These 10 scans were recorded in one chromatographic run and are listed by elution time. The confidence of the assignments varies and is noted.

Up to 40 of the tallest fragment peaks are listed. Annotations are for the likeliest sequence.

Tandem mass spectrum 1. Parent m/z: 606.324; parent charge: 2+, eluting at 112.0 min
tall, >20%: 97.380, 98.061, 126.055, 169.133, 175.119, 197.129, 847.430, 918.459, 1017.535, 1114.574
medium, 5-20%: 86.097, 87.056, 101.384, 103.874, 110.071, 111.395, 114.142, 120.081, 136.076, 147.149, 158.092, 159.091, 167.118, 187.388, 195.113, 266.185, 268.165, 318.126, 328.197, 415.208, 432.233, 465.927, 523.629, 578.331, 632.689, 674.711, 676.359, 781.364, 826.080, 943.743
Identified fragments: 175.119 y(1) +R | 432.233 y(3) +WA | 676.359 y(5) +IM | 847.430 y(7) +GN | 918.459 y(8) +A | 1017.535 y(9) +V | 1114.574 y(10) +P | 195.113 b(2) +PP | 158.092 y(1)-17 | 415.208 y(3)-17 | 167.118 a(2) | 266.185 a(3) | 169.133 internal-PV-28 | 197.129 internal-PV | 268.165 internal-PVA | 318.126 internal-MW | 86.097 imm(L/I) | 87.056 imm(N) | 159.091 imm(W)
Matches:
1) PPVAGNIMWAR	99%
Share of listed intensity explained: 65%; Source protein: Dynein gamma chain, flagellar outer arm (ODA2, Q39575); Protein positions: 572-582; Neutral mass: 1210.633 Da

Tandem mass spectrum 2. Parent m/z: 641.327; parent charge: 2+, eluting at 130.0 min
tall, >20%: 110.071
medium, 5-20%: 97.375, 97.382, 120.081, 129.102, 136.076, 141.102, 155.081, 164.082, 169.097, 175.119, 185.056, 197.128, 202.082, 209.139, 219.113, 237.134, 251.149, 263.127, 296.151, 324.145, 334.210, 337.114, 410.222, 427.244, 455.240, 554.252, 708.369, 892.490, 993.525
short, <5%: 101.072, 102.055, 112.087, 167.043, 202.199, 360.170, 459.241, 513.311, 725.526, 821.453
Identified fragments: 175.119 y(1) +R | 708.369 y(6) | 821.453 y(7) +I | 892.490 y(8) +A | 993.525 y(9) +T | 202.082 b(2) +SN | 185.056 b(2)-17 | 102.055 imm(E) | 112.087 imm(R-17) | 120.081 imm(F)
Matches:
1) SNSTAIGEIFSR	99%
Share of listed intensity explained: 19%; Neutral mass: 1280.639 Da

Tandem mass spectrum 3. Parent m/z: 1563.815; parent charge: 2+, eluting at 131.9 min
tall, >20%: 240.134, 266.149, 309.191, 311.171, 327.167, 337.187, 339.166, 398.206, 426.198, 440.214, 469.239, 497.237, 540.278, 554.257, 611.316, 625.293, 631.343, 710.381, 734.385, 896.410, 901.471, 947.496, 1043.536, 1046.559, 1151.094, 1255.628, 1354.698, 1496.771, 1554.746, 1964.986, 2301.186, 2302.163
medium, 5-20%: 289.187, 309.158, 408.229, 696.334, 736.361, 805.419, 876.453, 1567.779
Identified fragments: 289.187 y(3) +AAK | 631.343 y(7) | 901.471 y(10) +AQA | 1043.536 y(12) +AA | 1255.628 y(14) +PD | 1354.698 y(15) +V | 1496.771 y(17) +AA | 1964.986 y(22) | 2301.186 y(26) | 1151.094 y(26)^2+ | 339.166 b(4)-18 | 426.198 b(5)-18 | 497.237 b(6)-18 | 736.361 b(9)-18 | 240.134 internal-APA | 266.149 internal-APP | 311.171 internal-APAA | 327.167 internal-PTQ | 337.187 internal-AAPP | 398.206 internal-APTQ | 469.239 internal-PTQAA | 540.278 internal-PTQAAA | 554.257 internal-PDAAAQ
Matches:
1) EVGASAPAAAPPAAPTQAAAAVPDAAAQAAAEAAAK as its M+1 isotope	90%
Share of listed intensity explained: 62%; Source protein: Uncharacterized protein (CHLRE_11g482001v5, A0A2K3D8S7); Protein positions: 44-79; Neutral mass: 3125.615 Da (M+1 peak)

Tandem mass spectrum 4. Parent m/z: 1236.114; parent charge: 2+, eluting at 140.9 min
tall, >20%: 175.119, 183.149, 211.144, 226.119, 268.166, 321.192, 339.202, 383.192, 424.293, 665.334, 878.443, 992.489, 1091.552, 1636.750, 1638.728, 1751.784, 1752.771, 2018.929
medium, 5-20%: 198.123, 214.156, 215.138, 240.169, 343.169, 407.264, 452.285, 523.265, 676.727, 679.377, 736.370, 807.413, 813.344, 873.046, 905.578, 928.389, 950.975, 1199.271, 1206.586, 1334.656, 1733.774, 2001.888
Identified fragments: 175.119 y(1) +R | 523.265 y(4) +YNA | 665.334 y(6) +AA | 736.370 y(7) +A | 807.413 y(8) +A | 878.443 y(9) +A | 992.489 y(10) +N | 1091.552 y(11) +V | 1206.586 y(12) +D | 1334.656 y(13) +Q | 1636.750 y(17) | 1751.784 y(18) +N[Deamidated] | 2018.929 y(21) +PGI | 211.144 b(2) +LP | 339.202 b(3) +Q | 452.285 b(4) +L | 343.169 y(3)-17 | 1733.774 y(18)-18 | 2001.888 y(21)-17 | 321.192 b(3)-18 | 183.149 a(2) | 424.293 a(4) | 198.123 internal-PQ-28 | 226.119 internal-PQ | 268.166 internal-LPG | 383.192 internal-PGIN[Deamidated]
Matches:
1) LPQLPGIN[Deamidated]GGGMQDVNAAAAAYNAR as its M+1 isotope	90%
Share of listed intensity explained: 82%; Source protein: non-specific serine/threonine protein kinase (CHLRE_12g560350v5, A0A2K3D5H6); Protein positions: 406-430; Neutral mass: 2470.213 Da (M+1 peak)

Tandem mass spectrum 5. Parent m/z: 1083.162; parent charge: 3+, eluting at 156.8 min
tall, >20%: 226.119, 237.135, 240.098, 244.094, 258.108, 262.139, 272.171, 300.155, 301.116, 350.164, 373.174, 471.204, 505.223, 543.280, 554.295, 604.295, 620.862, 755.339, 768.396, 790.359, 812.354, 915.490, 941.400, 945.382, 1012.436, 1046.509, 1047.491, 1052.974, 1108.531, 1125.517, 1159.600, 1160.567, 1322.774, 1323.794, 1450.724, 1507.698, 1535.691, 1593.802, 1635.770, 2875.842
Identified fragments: 262.139 y(2) +DK | 505.223 y(4) +NE | 604.295 y(5) +V | 790.359 y(7) +AD | 1047.491 y(9) +KE | 1160.567 y(10) +I | 1535.691 y(13) +EDM | 237.135 b(2) +HV | 755.339 b(6) | 812.354 b(7) +G | 941.400 b(8) +E | 471.204 b(8)^2+ | 1012.436 b(9) +A | 1125.517 b(10) +L | 373.174 y(3)-18 | 1052.974 y(18)-17^2+ | 350.164 b(3)-18 | 240.098 internal-EQ-18 | 244.094 internal-NE | 258.108 internal-EQ | 300.155 internal-LGE
Matches:
1) HVMC[Carbamidomethyl]NLGEALTEQEVEDMIKEADVNEDK as its M+1 isotope	85%
Share of listed intensity explained: 62%; Source protein: EF-hand domain-containing protein (CHLRE_03g178350v5, A0A2K3DXK0); Protein positions: 116-143; Neutral mass: 3246.464 Da (M+1 peak)

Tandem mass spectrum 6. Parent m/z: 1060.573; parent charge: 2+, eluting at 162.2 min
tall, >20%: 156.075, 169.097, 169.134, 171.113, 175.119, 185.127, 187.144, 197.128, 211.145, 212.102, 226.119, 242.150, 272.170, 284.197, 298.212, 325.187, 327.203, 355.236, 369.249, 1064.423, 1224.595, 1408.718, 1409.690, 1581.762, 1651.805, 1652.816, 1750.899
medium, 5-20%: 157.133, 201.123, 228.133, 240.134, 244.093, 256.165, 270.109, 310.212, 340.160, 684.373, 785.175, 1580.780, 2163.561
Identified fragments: 175.119 y(1) +R | 1224.595 y(11) | 1408.718 y(13) +AL | 1580.780 y(15) +GD | 1651.805 y(16) +A | 1750.899 y(17) +V | 185.127 b(2) +LA | 298.212 b(3) +L | 369.249 b(4) +A | 157.133 a(2) | 228.133 internal-VAG | 242.150 internal-AVA | 244.093 internal-AGD | 256.165 internal-ALA | 284.197 internal-LAV | 340.160 internal-PGNA | 355.236 internal-ALAV | 1652.816 y(16) iso1
Matches:
1) LALAVAGDALPGNAYLSFAER as its M+1 isotope	90%
Share of listed intensity explained: 52%; Source protein: Uncharacterized protein (CHLRE_02g100950v5, A0A2K3E2A8); Protein positions: 2177-2197; Neutral mass: 2119.131 Da (M+1 peak)

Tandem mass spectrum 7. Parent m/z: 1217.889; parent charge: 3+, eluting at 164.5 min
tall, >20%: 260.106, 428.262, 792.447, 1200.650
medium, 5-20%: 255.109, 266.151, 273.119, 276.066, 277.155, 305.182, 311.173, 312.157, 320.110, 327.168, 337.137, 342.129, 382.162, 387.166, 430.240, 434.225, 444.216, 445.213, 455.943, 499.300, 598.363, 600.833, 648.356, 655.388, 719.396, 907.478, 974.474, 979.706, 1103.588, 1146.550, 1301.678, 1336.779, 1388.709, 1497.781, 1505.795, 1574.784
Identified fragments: 428.262 y(4) | 499.300 y(5) +A | 598.363 y(6) +V | 655.388 y(7) +G | 792.447 y(8) +H | 907.478 y(9) +D | 1103.588 y(11) +PV | 1200.650 y(12) +P | 600.833 y(12)^2+ | 1301.678 y(13) +T | 1388.709 y(14) +S | 1574.784 y(15) +W | 320.110 b(3) +GMM | 255.109 internal-GSQ-18 | 260.106 internal-MQ | 273.119 internal-GSQ | 276.066 internal-DC[Carbamidomethyl] | 277.155 internal-YL | 312.157 internal-PVD
Matches:
1) GMMQYLNTVEVMDC[Carbamidomethyl]GSQMWSTPPVDHGVAPVGR as its M+2 isotope	70%
2) GMMQYLN[Deamidated]TVEVMDC[Carbamidomethyl]GSQMWSTPPVDHGVAPVGR as its M+1 isotope	15%
A deamidated peptide is hard to tell from a heavier isotope of the unmodified one.
Source protein: PLD phosphodiesterase domain-containing protein (CHLRE_03g145127v5, A0A2K3DV97); Protein positions: 262-294; Neutral mass: 3650.645 Da (M+2 peak)

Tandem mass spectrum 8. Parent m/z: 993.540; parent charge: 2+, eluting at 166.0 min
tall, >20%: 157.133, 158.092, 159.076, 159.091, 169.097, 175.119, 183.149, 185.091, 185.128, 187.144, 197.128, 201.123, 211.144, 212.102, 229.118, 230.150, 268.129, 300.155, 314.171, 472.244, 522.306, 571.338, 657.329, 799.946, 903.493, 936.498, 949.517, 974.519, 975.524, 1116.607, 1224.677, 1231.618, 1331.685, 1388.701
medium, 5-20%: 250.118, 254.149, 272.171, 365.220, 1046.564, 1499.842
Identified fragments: 175.119 y(1) +R | 903.493 y(8) | 974.519 y(9) +A | 1116.607 y(11) +AA | 1231.618 y(12) +D | 185.128 b(2) +AL | 314.171 b(3) +E | 158.092 y(1)-17 | 657.329 y(13)-17^2+ | 157.133 a(2) | 975.524 y(9) iso1
Matches:
1) ALEVEIVDAAAAVNTELTR as its M+1 isotope	75%
Neutral mass: 1985.065 Da (M+1 peak)

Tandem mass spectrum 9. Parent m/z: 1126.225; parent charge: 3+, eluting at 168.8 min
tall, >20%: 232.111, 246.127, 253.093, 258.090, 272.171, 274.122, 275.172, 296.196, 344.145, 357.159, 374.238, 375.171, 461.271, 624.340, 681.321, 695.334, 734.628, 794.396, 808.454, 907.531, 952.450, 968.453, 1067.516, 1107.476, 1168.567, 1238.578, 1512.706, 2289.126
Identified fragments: 275.172 y(3) +GAK | 374.238 y(4) +V | 461.271 y(5) +S | 624.340 y(6) +Y | 808.454 y(8) +AL | 907.531 y(9) +V | 274.122 b(2) +IC[Carbamidomethyl] | 968.453 b(8) | 1067.516 b(9) +V | 1168.567 b(10) +T | 246.127 a(2) | 253.093 internal-DH | 258.090 internal-PC[Carbamidomethyl] | 344.145 internal-LDD | 357.159 internal-PC[Carbamidomethyl]V | 375.171 internal-C[Carbamidomethyl]LT
Matches:
1) IC[Carbamidomethyl]LTLDHDVTLDDIC[Carbamidomethyl]VGNGPC[Carbamidomethyl]VVALYSVGAK as its M+2 isotope	50%
2) IC[Carbamidomethyl]LTLDHDVTLDDIC[Carbamidomethyl]VGN[Deamidated]GPC[Carbamidomethyl]VVALYSVGAK as its M+1 isotope	35%
A deamidated peptide is hard to tell from a heavier isotope of the unmodified one.
Source protein: Pherophorin domain-containing protein (CHLRE_09g396100v5, A0A2K3DD77); Protein positions: 135-165; Neutral mass: 3375.653 Da (M+2 peak)

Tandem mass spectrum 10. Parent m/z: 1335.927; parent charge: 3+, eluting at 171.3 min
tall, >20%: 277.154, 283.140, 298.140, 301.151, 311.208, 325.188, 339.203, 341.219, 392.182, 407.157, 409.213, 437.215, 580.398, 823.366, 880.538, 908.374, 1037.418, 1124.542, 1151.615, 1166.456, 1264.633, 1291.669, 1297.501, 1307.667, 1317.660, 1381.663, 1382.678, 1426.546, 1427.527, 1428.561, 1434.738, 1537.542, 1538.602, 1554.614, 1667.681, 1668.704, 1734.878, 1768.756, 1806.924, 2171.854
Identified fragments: 1428.561 y(11) | 277.154 b(2) +YI | 392.182 b(3) +D | 1124.542 b(9) | 1538.602 y(12)-18
Matches:
1) YIDQYGDLRPAGITQAAGDDDTLQEMEECLTEWCR	60%
Neutral mass: 4004.759 Da

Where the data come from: Sample origin: Chlamydomonas reinhardtii. Digestion was done with trypsin. Spectra were acquired by HCD fragmentation; the instrument was Q Exactive HF.